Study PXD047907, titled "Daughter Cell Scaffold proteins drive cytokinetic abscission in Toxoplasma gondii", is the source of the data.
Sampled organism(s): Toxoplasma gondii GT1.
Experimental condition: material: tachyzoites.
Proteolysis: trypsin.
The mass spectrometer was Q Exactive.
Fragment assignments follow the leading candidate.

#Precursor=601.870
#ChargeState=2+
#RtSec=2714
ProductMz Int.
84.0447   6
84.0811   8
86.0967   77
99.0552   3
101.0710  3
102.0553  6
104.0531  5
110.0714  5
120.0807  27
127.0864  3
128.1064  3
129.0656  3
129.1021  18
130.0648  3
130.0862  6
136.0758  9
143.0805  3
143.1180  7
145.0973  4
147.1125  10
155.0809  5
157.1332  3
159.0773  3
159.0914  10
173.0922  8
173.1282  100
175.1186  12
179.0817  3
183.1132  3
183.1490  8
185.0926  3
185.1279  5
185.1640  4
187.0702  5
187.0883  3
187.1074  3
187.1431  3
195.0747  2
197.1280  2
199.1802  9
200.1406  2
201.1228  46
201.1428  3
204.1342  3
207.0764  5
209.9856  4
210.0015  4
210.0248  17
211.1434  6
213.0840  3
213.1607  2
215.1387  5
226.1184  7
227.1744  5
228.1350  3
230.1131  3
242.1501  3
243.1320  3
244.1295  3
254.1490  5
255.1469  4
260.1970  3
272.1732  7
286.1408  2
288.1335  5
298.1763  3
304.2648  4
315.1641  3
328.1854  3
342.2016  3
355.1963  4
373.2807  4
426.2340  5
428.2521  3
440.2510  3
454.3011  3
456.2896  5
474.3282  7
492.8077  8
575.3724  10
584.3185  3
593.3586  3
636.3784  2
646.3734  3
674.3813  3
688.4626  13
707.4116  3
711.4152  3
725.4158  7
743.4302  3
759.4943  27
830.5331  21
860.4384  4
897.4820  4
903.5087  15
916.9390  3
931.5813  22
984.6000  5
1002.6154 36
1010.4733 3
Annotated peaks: y1 (147.1125), y2 (260.1970), y3 (373.2807), y4 (474.3282), y5 (575.3724), y6 (688.4626), y7 (759.4943), y8 (830.5331), y9 (931.5813), y10 (1002.6154), b2 (201.1228), y1-H2O (129.1021), y1-NH3 (130.0862), y10-H2O (984.6000), y10-H2O 2+ (492.8077), b2-H2O (183.1132), b3-H2O (254.1490), b4-H2O (355.1963), b5-H2O (426.2340), a2 (173.1282), prec-NH3 2+ (593.3586), int. AA (143.0805), int. AT-CO (145.0973), int. AT-H2O (155.0809), int. IA-CO (157.1332), int. AT (173.0922), int. IA (185.1279), int. LT-CO (187.1431), int. LT-H2O (197.1280), int. LL-CO (199.1802), int. LT (215.1387), int. ATA-H2O (226.1184), int. LL (227.1744), int. ATA (244.1295), int. ATAA (315.1641), K-NH3 immonium (84.0811), L/I immonium (86.0967)
Call: SIATAALTTLLK - almost certain
PTMs: none
Theoretical neutral mass: 1201.7282 Da
Intensity explained: 63%
Bond coverage: 10 of 11
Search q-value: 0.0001
Order taken from the database: S1-I2